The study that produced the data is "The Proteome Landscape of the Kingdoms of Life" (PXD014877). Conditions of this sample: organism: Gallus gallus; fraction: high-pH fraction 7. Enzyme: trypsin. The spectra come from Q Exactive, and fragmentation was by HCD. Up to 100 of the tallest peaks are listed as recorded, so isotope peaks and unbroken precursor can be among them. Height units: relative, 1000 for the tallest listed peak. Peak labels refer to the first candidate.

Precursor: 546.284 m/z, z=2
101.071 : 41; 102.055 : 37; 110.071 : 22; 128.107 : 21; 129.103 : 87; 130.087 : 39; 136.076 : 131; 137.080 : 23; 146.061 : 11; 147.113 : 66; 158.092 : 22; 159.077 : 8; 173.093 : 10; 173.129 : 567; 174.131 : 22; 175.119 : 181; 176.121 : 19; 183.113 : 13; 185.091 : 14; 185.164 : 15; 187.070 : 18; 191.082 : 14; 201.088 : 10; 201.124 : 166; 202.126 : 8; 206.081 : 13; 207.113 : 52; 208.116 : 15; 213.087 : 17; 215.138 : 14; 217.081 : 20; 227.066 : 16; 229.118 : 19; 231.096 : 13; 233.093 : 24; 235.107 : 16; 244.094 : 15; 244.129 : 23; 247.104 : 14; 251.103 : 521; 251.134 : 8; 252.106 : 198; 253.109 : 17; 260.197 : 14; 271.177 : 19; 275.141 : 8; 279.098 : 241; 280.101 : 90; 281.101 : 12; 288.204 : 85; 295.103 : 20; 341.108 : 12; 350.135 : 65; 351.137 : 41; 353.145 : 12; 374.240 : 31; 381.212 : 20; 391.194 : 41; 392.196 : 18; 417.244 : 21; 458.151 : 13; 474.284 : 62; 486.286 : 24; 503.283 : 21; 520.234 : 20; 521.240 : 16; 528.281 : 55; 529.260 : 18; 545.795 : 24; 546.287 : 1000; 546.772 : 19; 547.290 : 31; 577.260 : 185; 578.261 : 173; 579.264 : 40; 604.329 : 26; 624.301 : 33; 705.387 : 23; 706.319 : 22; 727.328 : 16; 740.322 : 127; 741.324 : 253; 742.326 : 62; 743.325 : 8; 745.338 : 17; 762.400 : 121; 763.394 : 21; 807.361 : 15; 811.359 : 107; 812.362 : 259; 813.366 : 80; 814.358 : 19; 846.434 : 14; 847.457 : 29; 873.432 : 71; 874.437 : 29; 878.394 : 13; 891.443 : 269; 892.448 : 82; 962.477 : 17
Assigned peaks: 147.113: y1 +K, 260.197: y2 +I, 374.240: y3 +N, 503.283: y4 +E, 604.329: y5 +T, 762.400: y7 +GT, 891.443: y8 +E, 201.124: b2 +TV, 129.103: y1-H2O, 130.087: y1-NH3, 873.432: y8-H2O, 183.113: b2-H2O, 814.358: b8-H2O, 173.129: a2, 546.287: p++, 102.055: imm. E, 174.131: a2 isotope, 202.126: b2 isotope, 874.437: y8-H2O isotope, 892.448: y8 isotope
What it could be:
1. TVEGTTENIK - 0.99
Modifications: none | Formula: C45H78N12O19 | Calculated mass: 1090.5506 Da | Bonds covered: 7 of 9 | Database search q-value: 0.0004